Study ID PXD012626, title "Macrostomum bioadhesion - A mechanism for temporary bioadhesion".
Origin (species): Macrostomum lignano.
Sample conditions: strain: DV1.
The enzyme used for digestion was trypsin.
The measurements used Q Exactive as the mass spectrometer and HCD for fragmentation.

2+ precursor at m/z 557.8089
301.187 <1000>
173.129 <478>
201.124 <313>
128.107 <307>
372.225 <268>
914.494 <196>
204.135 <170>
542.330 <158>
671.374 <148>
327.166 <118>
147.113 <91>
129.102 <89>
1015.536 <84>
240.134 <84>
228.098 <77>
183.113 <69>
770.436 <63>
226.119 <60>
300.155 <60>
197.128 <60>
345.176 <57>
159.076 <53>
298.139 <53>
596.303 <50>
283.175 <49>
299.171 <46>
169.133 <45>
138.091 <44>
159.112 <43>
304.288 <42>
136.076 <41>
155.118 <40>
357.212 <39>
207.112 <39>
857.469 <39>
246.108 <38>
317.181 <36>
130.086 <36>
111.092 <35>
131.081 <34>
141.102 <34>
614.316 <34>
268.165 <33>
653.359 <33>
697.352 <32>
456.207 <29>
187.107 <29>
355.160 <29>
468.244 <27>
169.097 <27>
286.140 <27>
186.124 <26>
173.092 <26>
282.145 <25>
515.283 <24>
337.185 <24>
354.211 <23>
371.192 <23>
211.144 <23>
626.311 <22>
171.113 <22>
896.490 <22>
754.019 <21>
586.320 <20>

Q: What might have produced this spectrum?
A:
- VTGSVEGLAPGK: 0.99

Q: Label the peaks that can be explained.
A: 129.102 = y1-H2O+, 130.086 = y1-NH3+, 131.081 = internal TG-CO, 141.102 = internal AP-CO, 147.113 = y1+, 159.076 = internal TG, 169.097 = internal AP, 171.113 = internal GL, 173.129 = a2+, 183.113 = b2-H2O+, 186.124 = y2-H2O+, 187.107 = y2-NH3+, 201.124 = b2+, 204.135 = y2+, 226.119 = internal APG, 228.098 = internal TGS-H2O, 240.134 = b3-H2O+, 246.108 = internal TGS, 282.145 = internal EGL-H2O, 283.175 = y3-H2O+, 286.140 = internal VEG, 300.155 = internal EGL, 301.187 = y3+, 317.181 = a4+, 327.166 = b4-H2O+, 345.176 = b4+, 354.211 = y4-H2O+, 371.192 = internal EGLA, 372.225 = y4+, 542.330 = y6+, 653.359 = y7-H2O+, 671.374 = y7+, 770.436 = y8+, 857.469 = y9+, 896.490 = y10-H2O+, 914.494 = y10+, 1015.536 = y11+

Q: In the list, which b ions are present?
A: b2 and b4.

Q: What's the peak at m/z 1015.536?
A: m/z 1015.536 is assigned as y11+, that is, the last 11 residues (TGSVEGLAPGK), charge 1+.

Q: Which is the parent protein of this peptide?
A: superoxide dismutase (A0A1I8GP50), residues 30 to 41 (other genes whose proteins hold it: 3).

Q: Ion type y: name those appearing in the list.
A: y1, y2, y3, y4, y6, y7, y8, y9, y10 and y11.